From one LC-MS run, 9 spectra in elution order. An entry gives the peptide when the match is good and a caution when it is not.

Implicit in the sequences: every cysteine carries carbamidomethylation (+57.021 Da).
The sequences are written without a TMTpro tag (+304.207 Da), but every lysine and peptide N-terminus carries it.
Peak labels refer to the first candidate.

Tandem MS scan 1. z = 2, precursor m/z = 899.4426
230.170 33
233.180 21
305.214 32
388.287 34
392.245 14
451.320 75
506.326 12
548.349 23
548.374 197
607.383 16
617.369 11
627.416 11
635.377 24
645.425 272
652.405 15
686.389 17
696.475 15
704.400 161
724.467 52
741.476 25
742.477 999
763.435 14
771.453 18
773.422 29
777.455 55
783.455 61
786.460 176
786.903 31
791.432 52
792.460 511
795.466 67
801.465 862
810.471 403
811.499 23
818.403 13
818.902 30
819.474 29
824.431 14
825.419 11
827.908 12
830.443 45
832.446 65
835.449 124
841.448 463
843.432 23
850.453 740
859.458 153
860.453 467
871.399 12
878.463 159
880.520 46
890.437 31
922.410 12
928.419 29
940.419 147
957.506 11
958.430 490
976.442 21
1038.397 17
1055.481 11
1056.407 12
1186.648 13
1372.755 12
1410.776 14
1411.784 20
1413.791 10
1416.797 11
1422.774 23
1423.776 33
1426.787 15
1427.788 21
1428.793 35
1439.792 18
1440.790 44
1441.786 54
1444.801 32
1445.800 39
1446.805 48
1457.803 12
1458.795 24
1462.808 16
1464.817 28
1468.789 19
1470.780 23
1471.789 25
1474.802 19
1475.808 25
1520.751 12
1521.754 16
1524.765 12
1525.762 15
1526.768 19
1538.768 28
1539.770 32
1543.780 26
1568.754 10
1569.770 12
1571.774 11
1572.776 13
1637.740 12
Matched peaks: 305.214 (whole tag) | 392.245 (b1) | 451.320 (y1) | 548.349 (b2) | 548.374 (y2) | 607.383 (a3) | 617.369 (b3-H2O) | 627.416 (y3-H2O) | 635.377 (b3) | 645.425 (y3) | 704.400 (b4-H3PO4) | 724.467 (y4-H2O) | 742.477 (y4) | 791.432 (b5-H3PO4) | 811.499 (y5-H3PO4) | 850.453 (precursor-H3PO4++) | 871.399 (b5-H2O) | 890.437 (precursor-H2O++) | 958.430 (b6-H3PO4) | 1038.397 (b6-H2O) | 1055.481 (b7-H3PO4) | 1056.407 (b6)
Call: SRSS[Phospho]SS[Phospho]PPPK
How sure: low
Alternatives: SRSSS[Phospho]S[Phospho]PPPK, very low; SRS[Phospho]SSS[Phospho]PPPK, very low
Localization is not certain.
Neutral mass: 1796.871 Da

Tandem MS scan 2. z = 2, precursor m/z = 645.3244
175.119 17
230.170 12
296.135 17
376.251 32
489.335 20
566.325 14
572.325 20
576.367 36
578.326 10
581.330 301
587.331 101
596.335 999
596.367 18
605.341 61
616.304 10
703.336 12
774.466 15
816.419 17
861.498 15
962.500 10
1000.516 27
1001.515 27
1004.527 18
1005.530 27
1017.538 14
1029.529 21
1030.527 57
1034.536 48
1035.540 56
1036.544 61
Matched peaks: 175.119 (y1) | 376.251 (b1) | 489.335 (b2) | 576.367 (b3) | 596.335 (precursor-H3PO4++) | 616.304 (y6-H3PO4) | 703.336 (y7-H3PO4) | 774.466 (b5) | 816.419 (y8-H3PO4) | 861.498 (b6)
Call: AISPTSSS[Phospho]R
How sure: low
Alternatives: AISPTSS[Phospho]SR, low
Localization is not certain.
Neutral mass: 1288.634 Da

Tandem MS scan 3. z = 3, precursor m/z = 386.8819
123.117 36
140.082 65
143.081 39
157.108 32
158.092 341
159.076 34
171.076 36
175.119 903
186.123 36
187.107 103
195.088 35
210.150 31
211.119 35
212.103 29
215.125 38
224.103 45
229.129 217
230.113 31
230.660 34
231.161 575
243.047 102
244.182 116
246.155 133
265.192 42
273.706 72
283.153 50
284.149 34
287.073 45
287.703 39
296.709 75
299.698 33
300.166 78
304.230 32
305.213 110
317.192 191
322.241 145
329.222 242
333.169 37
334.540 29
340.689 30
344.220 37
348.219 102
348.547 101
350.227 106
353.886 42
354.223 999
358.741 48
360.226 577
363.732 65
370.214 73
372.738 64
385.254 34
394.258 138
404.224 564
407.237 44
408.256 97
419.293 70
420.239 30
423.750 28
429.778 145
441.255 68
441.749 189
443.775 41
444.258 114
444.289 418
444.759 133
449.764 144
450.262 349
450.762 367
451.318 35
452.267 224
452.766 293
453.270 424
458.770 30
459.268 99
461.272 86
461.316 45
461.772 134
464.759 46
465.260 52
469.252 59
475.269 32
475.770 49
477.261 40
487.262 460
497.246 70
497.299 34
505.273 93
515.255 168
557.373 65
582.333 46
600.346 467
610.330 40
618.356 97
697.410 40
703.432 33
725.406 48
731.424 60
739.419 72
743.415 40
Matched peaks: 143.081 (internal AA) | 157.108 (y1-H2O) | 158.092 (y1-NH3) | 159.076 (internal SA) | 175.119 (y1) | 212.103 (internal SAA-H2O) | 229.129 (y2-NH3) | 230.113 (internal SAA) | 231.161 (b1++) | 246.155 (y2) | 287.703 (b2++) | 300.166 (y3-NH3) | 305.213 (whole tag) | 317.192 (y3) | 329.222 (b3-H3PO4++) | 354.223 (precursor-H3PO4+++) | 372.738 (b4-H3PO4++) | 404.224 (y4) | 408.256 (b5-H3PO4++) | 443.775 (b6-H3PO4++) | 461.316 (b1) | 487.262 (y5-H3PO4) | 557.373 (b2-NH3) | 600.346 (y6-H3PO4)
Call: RIT[Phospho]SAAR
How sure: very high
Alternatives: none close
Modified residues: phosphorylation on T3
Chemical formula: C39[13C]7H85N14[15N]2O16P
Neutral mass: 1157.624 Da
Order taken from the database: none

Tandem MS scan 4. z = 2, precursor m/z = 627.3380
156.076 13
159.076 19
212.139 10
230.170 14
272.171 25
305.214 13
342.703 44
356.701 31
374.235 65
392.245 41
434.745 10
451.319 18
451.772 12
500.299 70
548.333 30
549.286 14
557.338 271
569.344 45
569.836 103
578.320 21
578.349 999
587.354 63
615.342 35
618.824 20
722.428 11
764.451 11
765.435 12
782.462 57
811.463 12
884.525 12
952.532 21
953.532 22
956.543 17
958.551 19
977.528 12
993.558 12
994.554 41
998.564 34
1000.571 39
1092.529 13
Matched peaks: 272.171 (y2) | 305.214 (whole tag) | 578.349 (precursor-H3PO4++) | 615.342 (b4-H3PO4) | 618.824 (precursor-NH3++) | 764.451 (y7-H2O) | 765.435 (y7-NH3) | 782.462 (y7) | 884.525 (b6-H3PO4)
Call: S[Phospho]PSGLRPR
How sure: high
Alternatives: none close
Modified residues: phosphorylation on S1
Chemical formula: C44[13C]7H90N15[15N]2O17P
Neutral mass: 1252.661 Da
Order taken from the database: P2-R6, P7-R8

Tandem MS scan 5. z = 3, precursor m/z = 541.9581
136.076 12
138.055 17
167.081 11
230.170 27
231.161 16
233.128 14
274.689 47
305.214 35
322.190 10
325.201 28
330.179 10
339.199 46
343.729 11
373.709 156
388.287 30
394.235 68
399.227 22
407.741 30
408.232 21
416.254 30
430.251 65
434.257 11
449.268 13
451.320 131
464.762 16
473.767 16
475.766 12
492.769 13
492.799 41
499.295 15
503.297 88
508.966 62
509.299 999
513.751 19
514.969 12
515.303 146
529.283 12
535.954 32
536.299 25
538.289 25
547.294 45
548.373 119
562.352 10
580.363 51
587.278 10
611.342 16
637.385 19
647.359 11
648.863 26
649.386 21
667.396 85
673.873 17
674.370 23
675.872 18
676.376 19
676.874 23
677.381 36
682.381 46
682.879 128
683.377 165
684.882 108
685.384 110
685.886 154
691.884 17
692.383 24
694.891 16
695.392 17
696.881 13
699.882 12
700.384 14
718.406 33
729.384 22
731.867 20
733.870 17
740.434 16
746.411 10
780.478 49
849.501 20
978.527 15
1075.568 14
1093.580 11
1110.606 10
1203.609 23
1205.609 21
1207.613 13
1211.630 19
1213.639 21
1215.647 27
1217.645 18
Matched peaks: 231.161 (b1++) | 305.214 (whole tag) | 339.199 (b3++) | 373.709 (b4-H3PO4++) | 430.251 (b5-H3PO4++) | 451.320 (y1) | 473.767 (b6-H3PO4++) | 509.299 (precursor-H3PO4+++) | 513.751 (b6-H2O++) | 535.954 (precursor-H2O+++) | 538.289 (b7-H3PO4++) | 562.352 (y2-H2O) | 580.363 (y2) | 587.278 (b7++) | 649.386 (y3-H2O) | 667.396 (y3) | 746.411 (b4-H3PO4) | 780.478 (y4) | 849.501 (y5-H3PO4) | 1075.568 (b7-H3PO4)
Call: RSES[Phospho]LSEK
How sure: very high
Alternatives: none close
Modified residues: phosphorylation on S4
Chemical formula: C53[13C]14H117N14[15N]4O25P
Neutral mass: 1622.852 Da
Order taken from the database: S2-E3

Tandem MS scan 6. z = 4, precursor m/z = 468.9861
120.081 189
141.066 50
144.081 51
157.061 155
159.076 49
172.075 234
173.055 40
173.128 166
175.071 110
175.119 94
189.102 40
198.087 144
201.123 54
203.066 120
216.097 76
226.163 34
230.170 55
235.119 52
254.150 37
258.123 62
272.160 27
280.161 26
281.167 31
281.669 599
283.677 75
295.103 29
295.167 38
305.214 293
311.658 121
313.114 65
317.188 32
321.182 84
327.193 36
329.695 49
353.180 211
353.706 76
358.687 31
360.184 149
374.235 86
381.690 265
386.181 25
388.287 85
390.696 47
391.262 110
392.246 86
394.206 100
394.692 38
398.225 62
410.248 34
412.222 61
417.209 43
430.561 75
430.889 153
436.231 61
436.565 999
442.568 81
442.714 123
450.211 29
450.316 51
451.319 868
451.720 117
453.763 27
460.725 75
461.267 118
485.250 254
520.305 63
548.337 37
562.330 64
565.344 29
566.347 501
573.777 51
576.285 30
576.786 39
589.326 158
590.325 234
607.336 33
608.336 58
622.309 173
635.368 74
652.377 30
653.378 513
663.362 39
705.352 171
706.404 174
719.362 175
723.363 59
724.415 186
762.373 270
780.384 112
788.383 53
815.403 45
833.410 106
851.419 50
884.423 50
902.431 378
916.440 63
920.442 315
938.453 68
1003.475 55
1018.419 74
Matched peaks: 120.081 (imm F) | 198.087 (internal GAS-H2O) | 216.097 (internal GAS) | 226.163 (y1++) | 254.150 (internal ASL-H2O) | 272.160 (internal ASL) | 283.677 (y2++) | 305.214 (whole tag) | 327.193 (y3++) | 353.706 (y4-H2O++) | 392.246 (b1) | 410.248 (y5-H2O++) | 451.319 (y1) | 453.763 (y6-H2O++) | 461.267 (b2-H3PO4) | 548.337 (y2-H2O) | 566.347 (y2) | 608.336 (b3-H3PO4) | 635.368 (y3-H2O) | 653.378 (y3) | 706.404 (y4-H2O) | 723.363 (b4-H3PO4) | 724.415 (y4) | 780.384 (b5-H3PO4) | 851.419 (b6-H3PO4) | 938.453 (b7-H3PO4) | 1018.419 (b7-H2O)
Call: SS[Phospho]FDGASLASDK
How sure: high
Alternatives: S[Phospho]SFDGASLASDK, very low
Localization is not certain.
Modified residues: phosphorylation on S2
Chemical formula: C65[13C]14H128N15[15N]4O30P
Neutral mass: 1871.915 Da
Order taken from the database: S2-L8

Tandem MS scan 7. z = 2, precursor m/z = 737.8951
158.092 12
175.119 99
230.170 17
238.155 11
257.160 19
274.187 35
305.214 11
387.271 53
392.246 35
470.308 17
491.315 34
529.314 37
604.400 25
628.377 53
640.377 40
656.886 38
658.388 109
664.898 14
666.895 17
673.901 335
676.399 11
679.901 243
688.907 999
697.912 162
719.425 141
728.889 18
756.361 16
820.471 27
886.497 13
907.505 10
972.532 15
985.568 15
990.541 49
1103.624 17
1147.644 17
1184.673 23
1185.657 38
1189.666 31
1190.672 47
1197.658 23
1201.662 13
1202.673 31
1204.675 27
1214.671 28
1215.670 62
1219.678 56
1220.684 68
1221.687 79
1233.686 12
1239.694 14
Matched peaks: 158.092 (y1-NH3) | 175.119 (y1) | 257.160 (y2-NH3) | 274.187 (y2) | 305.214 (whole tag) | 387.271 (y3) | 392.246 (b1) | 470.308 (y4-H3PO4) | 491.315 (b2) | 604.400 (b3) | 658.388 (y6-H3PO4) | 688.907 (precursor-H3PO4++) | 719.425 (b4) | 728.889 (precursor-H2O++) | 756.361 (y6) | 820.471 (b5) | 886.497 (y8-H3PO4) | 907.505 (b6) | 985.568 (y9-H3PO4) | 990.541 (b7-H3PO4) | 1103.624 (b8-H3PO4)
Call: SVIDTST[Phospho]IVR
How sure: very high
Alternatives: none close
Modified residues: phosphorylation on T7
Chemical formula: C54[13C]7H109N14[15N]2O23P
Neutral mass: 1473.776 Da
Order taken from the database: none

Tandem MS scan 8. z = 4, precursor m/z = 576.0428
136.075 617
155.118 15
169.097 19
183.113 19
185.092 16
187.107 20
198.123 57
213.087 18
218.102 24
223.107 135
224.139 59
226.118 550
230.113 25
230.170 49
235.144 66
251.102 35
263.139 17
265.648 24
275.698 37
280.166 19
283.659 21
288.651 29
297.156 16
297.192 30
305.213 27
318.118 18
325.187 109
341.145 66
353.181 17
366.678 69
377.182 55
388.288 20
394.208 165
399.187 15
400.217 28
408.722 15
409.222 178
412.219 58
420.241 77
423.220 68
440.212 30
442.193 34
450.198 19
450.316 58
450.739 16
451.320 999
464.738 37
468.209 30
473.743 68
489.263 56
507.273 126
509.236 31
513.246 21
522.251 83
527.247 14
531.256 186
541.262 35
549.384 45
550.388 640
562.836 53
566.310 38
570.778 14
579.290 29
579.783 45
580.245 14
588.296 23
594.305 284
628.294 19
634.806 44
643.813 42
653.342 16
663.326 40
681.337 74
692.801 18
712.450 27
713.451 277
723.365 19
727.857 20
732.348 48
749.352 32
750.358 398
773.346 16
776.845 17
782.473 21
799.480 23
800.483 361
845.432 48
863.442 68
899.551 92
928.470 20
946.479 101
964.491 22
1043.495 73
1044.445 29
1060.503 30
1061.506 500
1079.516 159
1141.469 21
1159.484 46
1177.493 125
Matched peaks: 136.075 (imm Y) | 169.097 (internal VS-H2O) | 185.092 (internal DP-CO) | 187.107 (internal VS) | 198.123 (internal PQ-CO) | 213.087 (internal DP) | 223.107 (internal SY-CO) | 226.118 (internal PQ) | 235.144 (internal YV-CO) | 251.102 (internal SY) | 263.139 (internal YV) | 275.698 (y2++) | 305.213 (whole tag) | 325.187 (internal PQV) | 341.145 (internal DPQ) | 412.219 (internal PQVS) | 420.241 (b1) | 440.212 (internal DPQV) | 442.193 (internal TDPQ) | 451.320 (y1) | 489.263 (b2-H2O) | 507.273 (b2) | 550.388 (y2) | 562.836 (y7++) | 566.310 (a3) | 594.305 (b3) | 653.342 (a4) | 663.326 (b4-H2O) | 681.337 (b4) | 713.451 (y3) | 750.358 (b5-H3PO4) | 782.473 (y4-H2O) | 800.483 (y4) | 845.432 (y12-H2O++) | 863.442 (b6-H3PO4) | 899.551 (y5) | 964.491 (b7-H3PO4) | 1079.516 (b8-H3PO4) | 1159.484 (b8-H2O) | 1177.493 (b8)
Call: DSSSS[Phospho]LTDPQVSYVK
How sure: high
Alternatives: DSSS[Phospho]SLTDPQVSYVK, very low
Localization is not certain.
Modified residues: phosphorylation on S5
Chemical formula: C84[13C]14H160N19[15N]4O37P
Neutral mass: 2300.142 Da
Order taken from the database: S5-D8, P9-Q10

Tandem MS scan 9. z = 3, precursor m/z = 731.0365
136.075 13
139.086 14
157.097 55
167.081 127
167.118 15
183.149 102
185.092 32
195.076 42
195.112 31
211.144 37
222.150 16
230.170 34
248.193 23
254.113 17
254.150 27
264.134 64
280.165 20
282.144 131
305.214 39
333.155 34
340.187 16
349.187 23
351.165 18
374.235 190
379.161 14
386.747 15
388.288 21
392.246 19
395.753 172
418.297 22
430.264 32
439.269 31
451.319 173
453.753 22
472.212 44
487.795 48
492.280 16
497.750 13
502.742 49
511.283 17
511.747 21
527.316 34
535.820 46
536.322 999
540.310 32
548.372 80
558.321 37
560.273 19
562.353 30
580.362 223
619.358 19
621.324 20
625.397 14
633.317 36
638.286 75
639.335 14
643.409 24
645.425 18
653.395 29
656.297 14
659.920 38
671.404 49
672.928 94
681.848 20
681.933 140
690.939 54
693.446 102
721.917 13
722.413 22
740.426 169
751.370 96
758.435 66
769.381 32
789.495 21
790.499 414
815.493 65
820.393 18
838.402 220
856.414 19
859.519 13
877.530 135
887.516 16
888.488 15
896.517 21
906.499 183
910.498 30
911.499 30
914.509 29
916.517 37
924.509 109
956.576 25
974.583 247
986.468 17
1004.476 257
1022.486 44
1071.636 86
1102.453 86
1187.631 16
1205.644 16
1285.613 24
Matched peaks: 157.097 (internal PS-CO) | 167.081 (internal PS-H2O) | 167.118 (internal PP-CO) | 183.149 (internal PL-CO) | 185.092 (internal PS) | 195.112 (internal PP) | 211.144 (internal PL) | 264.134 (internal PPS-H2O) | 282.144 (internal PPS) | 305.214 (whole tag) | 340.187 (internal PLE) | 386.747 (y4-H2O++) | 395.753 (y4++) | 430.264 (y5-H2O++) | 439.269 (y5++) | 451.319 (y1) | 472.212 (b1) | 487.795 (y6++) | 492.280 (internal PPSPL) | 527.316 (y7-H2O++) | 536.322 (y7++) | 558.321 (b3-H3PO4) | 562.353 (y2-H2O) | 580.362 (y2) | 619.358 (y9-H3PO4++) | 621.324 (internal PPSPLE) | 638.286 (b3-H2O) | 656.297 (b3) | 671.404 (b4-H3PO4) | 693.446 (y3) | 751.370 (b4-H2O) | 758.435 (b5-H3PO4) | 769.381 (b4) | 790.499 (y4) | 838.402 (b5-H2O) | 856.414 (b5) | 859.519 (y5-H2O) | 877.530 (y5) | 956.576 (y6-H2O) | 974.583 (y6) | 1022.486 (b7-H3PO4) | 1071.636 (y7) | 1102.453 (b7-H2O)
Call: S[Phospho]PSLSPS[Phospho]PPSPLEK
How sure: high
Alternatives: none close
Modified residues: phosphorylation on S1 and phosphorylation on S7
Chemical formula: C79[13C]14H155N17[15N]4O34P2
Neutral mass: 2190.088 Da
Order taken from the database: P2-S3, P6-S7

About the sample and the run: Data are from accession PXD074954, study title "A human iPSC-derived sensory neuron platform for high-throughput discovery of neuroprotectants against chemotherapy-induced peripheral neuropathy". Species of origin: Homo sapiens. Recorded for this sample: run type: fraction series; extract: Fe-NTA phosphopeptide enrichment; fraction: 4. The digestion used trypsin. The measurements used Orbitrap Ascend as the mass spectrometer and HCD for fragmentation.